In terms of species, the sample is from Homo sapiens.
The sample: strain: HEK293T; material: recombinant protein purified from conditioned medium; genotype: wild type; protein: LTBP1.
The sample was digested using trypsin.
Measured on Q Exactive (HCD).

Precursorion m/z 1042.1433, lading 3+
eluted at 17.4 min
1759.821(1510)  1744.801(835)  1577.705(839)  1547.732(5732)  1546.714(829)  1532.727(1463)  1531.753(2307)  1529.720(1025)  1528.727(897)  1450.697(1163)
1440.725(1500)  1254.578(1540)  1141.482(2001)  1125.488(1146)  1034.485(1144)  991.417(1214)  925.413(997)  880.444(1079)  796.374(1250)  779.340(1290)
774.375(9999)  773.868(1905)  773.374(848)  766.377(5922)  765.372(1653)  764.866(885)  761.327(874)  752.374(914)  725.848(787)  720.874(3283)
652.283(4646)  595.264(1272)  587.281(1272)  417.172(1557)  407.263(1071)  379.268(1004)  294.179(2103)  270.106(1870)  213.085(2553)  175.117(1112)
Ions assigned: no ion series assigned
Candidates, best first: no reliable match
Measured neutral mass: 3123.408 Da